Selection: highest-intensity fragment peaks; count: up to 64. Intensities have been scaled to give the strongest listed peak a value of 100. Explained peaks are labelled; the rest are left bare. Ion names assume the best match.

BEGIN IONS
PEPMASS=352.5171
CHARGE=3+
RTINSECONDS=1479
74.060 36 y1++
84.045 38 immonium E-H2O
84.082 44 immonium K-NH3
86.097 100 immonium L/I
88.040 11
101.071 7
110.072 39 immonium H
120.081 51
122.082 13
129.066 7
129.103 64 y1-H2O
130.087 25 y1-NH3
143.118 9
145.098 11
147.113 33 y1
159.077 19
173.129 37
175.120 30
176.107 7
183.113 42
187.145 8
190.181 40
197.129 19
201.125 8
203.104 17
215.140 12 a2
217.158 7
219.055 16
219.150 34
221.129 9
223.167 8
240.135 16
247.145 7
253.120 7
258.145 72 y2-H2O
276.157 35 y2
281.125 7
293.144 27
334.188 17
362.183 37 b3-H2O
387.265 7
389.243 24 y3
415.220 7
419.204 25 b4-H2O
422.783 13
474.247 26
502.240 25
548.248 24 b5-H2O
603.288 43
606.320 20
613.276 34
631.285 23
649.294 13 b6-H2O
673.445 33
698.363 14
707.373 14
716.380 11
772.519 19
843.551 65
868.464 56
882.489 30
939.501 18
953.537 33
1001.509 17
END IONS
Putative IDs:
#1 EIHGETIEK - strong
Molecular formula: C45H74N12O17
Error: -0.0 ppm
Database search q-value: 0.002
Source protein: Ganglioside-induced differentiation-associated protein 2 (GDAP2, Q9NXN4)
Position in protein: 194-202

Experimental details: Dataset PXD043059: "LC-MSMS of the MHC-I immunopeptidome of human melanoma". Origin (species): Homo sapiens. The sample: extract: MHC class I immunoprecipitated peptides. Digestion protocol: none (no protease). The mass spectrometer was orbitrap.